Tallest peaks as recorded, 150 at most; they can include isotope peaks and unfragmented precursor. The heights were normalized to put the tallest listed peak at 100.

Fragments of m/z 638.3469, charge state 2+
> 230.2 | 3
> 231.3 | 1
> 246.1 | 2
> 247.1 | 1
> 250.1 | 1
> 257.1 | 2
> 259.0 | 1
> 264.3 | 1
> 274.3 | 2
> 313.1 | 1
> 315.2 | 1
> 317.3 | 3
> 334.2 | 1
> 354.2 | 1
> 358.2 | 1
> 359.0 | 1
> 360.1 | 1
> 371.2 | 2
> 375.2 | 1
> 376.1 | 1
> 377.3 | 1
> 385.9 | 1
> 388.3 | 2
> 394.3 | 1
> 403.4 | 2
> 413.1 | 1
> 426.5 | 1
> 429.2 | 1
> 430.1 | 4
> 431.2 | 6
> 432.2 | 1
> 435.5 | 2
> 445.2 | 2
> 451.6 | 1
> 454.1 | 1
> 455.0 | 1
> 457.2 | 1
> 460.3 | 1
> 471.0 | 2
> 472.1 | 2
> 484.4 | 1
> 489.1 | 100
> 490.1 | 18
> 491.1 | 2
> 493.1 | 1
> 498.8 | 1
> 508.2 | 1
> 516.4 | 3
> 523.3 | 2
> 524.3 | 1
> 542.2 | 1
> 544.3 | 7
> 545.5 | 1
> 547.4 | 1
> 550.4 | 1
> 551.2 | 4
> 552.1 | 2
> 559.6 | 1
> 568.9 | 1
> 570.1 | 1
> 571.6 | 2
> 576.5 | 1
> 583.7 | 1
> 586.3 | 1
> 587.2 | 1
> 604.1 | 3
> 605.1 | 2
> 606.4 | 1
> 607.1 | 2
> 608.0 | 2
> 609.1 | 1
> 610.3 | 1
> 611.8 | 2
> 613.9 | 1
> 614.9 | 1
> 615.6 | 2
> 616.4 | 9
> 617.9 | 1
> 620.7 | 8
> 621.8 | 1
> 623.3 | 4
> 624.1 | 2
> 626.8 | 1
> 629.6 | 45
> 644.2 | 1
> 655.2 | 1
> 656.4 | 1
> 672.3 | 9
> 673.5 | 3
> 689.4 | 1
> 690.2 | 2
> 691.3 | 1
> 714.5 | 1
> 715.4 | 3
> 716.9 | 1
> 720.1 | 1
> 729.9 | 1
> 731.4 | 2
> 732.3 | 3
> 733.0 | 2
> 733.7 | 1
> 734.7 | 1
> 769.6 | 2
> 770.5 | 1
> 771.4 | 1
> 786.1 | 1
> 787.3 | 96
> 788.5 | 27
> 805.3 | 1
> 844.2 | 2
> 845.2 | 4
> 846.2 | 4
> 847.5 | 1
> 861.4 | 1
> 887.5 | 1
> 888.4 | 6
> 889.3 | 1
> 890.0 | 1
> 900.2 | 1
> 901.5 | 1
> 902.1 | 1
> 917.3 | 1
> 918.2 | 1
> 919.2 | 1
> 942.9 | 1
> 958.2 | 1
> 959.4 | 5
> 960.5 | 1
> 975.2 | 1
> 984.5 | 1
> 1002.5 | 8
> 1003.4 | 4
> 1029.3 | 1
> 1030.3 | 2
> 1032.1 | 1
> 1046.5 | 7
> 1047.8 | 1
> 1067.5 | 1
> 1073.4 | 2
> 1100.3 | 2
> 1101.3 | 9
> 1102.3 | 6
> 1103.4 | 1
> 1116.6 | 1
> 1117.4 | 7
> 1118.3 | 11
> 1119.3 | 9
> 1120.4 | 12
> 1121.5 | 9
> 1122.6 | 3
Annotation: y3 +NVR at 388.3; y4 +T at 489.1; y5 +D at 604.1; y6 +Q at 732.3; y7 +L at 845.2; y8 +N at 959.4; b1 +(+229.16)-S at 317.3; b2 +N at 431.2; b3 +L at 544.3; b4 +Q at 672.3; b5 +D at 787.3; b6 +T at 888.4; b7 +N at 1002.5; b8 +V at 1101.3; y2-17 at 257.1; y3-17 at 371.2; y6-17 at 715.4; a3 at 516.4; parent-18^2 at 629.6; b2 M+1 at 432.2; y4 M+1 at 490.1; y5 M+1 at 605.1; b4 M+1 at 673.5; b6 M+1 at 889.3; y8 M+1 at 960.5; b7 M+1 at 1003.4; b8 M+1 at 1102.3
Possible sequences:
- (+229.16)-SNLQDTNVR (prob. 0.99)
Modified residues: a TMT 6/10/11-plex tag on the N-terminus
Formula: C49[13C]4H91N16[15N]O19
Mass error: +0.8 ppm
Taxon: Mus musculus
Residues the ladder does not order: none

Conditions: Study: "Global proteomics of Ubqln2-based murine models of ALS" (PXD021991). Organisms in this study: Homo sapiens and Mus musculus. Recorded for this sample: material: hippocampus; tmt channels: Ubqln2 knockout and wild type littermates mixed; method: TMT10-plex SPS-MS3, Orbitrap Fusion; fraction: 9. The proteins had been digested by trypsin. Fragment ions were generated by CID. Fragment m/z values are accurate only to about 0.5.